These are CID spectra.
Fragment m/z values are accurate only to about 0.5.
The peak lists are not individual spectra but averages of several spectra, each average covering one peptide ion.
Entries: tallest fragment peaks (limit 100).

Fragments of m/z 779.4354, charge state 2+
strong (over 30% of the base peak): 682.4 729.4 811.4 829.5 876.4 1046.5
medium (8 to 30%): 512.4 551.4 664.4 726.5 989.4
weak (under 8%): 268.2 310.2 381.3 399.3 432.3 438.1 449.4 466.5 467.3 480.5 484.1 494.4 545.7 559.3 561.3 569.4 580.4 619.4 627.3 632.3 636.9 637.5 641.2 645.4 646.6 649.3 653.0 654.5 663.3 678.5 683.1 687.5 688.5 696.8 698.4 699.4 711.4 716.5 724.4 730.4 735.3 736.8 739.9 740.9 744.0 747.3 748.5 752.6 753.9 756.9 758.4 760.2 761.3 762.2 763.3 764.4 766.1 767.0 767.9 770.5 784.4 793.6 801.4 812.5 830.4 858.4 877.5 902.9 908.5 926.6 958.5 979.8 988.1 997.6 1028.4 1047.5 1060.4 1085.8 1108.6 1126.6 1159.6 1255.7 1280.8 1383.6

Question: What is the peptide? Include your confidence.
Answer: ALTLLGLFPAEEGAR (secure)

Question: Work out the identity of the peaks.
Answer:
ion	m/z
b4-18	381.3
b4	399.3
y4	432.3
b5-18	494.4
b5	512.4
b6-18	551.4
y5	561.3
b6	569.4
y6	632.3
y12^2	636.9
a7	654.5
b7-18	664.4
b7	682.4
y13^2	687.5
y7	729.4
y7 isotope	730.4
y14^2	744.0
precursor-18^2	770.5
b8-18	811.4
b8-18 isotope	812.5
b8	829.5
b8 isotope	830.4
y8	876.4
y8 isotope	877.5
b9	926.6
y9	989.4
y10	1046.5
y10 isotope	1047.5
b11	1126.6
y11	1159.6

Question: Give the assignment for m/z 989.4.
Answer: At m/z 989.4 the ion is y9, which denotes the last 9 residues (LFPAEEGAR), charge 1+.